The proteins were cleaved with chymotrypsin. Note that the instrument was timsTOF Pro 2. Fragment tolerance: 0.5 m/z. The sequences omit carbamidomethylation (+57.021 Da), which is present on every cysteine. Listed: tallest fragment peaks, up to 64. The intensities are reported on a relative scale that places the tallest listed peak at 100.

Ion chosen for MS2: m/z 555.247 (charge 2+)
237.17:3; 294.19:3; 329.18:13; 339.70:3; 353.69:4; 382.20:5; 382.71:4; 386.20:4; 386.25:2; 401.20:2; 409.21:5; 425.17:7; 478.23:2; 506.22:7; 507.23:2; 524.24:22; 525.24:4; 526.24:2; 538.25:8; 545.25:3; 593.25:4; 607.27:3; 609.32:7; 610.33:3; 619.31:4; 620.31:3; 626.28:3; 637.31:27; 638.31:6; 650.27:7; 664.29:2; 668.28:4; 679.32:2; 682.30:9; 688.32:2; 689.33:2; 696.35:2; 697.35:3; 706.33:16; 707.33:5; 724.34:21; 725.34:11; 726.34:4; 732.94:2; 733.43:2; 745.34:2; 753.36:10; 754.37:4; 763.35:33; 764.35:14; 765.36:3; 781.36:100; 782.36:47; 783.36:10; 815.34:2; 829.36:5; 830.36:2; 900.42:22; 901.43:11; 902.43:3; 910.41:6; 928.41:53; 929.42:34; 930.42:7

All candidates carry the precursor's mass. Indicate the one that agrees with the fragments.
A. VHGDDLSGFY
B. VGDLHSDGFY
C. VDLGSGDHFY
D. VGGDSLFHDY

VHGDDLSGFY (A).

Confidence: 0.99
Labelled peaks:
b8: 781.36
b9: 928.41
b8 iso1: 782.36
b9 iso1: 929.42
b8-H2O: 763.35
b6: 637.31
b5: 524.24
a9: 900.42
b7: 724.34
b7-H2O: 706.33
b8-H2O iso1: 764.35
y2: 329.18
b7 iso1: 725.34
a8: 753.36
a6: 609.32
b5-H2O: 506.22
b6 iso1: 638.31
b9-H2O: 910.41
b7-H2O iso1: 707.33
b4: 409.21
b6-H2O: 619.31
b5 iso1: 525.24
y3: 386.20
b3: 294.19
b2: 237.17
a7: 696.35